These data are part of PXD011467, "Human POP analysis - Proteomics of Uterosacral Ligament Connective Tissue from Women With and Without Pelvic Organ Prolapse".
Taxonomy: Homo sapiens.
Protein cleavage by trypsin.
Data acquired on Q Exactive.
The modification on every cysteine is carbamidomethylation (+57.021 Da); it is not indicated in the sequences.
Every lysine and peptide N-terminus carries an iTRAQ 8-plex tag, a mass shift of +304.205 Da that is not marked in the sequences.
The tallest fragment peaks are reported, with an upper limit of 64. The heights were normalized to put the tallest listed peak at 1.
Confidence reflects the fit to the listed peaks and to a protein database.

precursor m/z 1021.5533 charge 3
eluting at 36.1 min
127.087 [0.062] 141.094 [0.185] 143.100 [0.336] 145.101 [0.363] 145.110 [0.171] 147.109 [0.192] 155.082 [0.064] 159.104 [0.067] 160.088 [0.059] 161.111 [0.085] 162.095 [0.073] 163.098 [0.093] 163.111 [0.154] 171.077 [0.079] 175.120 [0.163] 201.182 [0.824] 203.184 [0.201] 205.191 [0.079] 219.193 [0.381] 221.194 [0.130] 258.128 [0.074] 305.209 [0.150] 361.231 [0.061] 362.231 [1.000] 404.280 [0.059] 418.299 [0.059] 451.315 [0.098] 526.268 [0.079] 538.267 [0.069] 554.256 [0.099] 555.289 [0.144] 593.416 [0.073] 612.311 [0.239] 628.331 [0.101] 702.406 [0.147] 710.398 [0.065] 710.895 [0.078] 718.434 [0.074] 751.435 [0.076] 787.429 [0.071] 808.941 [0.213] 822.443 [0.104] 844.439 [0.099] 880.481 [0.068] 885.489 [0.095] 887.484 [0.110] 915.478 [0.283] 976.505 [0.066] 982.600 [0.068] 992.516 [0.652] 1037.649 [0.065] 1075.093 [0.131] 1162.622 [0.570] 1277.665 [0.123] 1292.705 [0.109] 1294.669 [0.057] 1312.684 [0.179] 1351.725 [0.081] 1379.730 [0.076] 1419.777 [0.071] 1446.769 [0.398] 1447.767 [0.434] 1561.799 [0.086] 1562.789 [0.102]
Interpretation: GPP[Oxidation]GSAGAPGKDGLNGLP[Oxidation]GPIGP[Oxidation]P[Oxidation]GPR (prob. 0.35); or GPP[Oxidation]GSAGAPGKDGLNGLP[Oxidation]GPIGPP[Oxidation]GP[Oxidation]R (prob. 0.35)
Observed mass: 3061.638 Da
Peak labels, taking the likeliest candidate: 175.120 = y1; 362.231 = b1; 538.267 = y5-NH3; 555.289 = y5; 612.311 = y6; 702.406 = internal PGKD; 751.435 = b11^2+; 787.429 = b6; 808.941 = b12^2+; 822.443 = y8; 844.439 = b7; 885.489 = b14-NH3^2+; 887.484 = a8; 915.478 = b8; 992.516 = y10; 1162.622 = y12; 1446.769 = y15; 1447.767 = y15 13C; 1561.799 = y16; 1562.789 = y16 13C